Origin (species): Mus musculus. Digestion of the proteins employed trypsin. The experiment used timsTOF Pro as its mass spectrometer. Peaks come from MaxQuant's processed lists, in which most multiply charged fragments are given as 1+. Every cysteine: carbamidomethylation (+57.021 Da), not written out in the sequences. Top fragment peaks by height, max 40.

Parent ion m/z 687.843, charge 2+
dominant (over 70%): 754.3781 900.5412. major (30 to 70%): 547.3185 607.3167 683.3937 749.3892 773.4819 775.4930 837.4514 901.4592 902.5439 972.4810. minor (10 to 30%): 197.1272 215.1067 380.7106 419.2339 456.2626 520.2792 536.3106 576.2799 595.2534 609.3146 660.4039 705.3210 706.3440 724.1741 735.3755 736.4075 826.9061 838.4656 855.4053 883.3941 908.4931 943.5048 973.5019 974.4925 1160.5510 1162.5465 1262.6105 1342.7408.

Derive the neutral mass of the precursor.
(m/z − 1.00728) × 2 = 1373.671 Da.

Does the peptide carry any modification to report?
None to report.

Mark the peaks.
520.2792 y4, 607.3167 y5, 754.3781 y6, 901.4592 y7, 972.4810 y8, 1160.5510 y10, 855.4053 b8, 197.1272 b2-18

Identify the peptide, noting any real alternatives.
ITGMAFFSELMK
Confidence: 0.99

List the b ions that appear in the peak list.
b8.

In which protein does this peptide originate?
Maestro heat-like repeat-containing protein family member 2B (Mroh2b, Q7M6Y6), residues 1276 to 1287.

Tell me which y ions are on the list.
y4, y5, y6, y7, y8 and y10.

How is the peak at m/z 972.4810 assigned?
m/z: 972.4810 | Ion: y8 | Description: the last 8 residues (AFFSELMK), charge 1+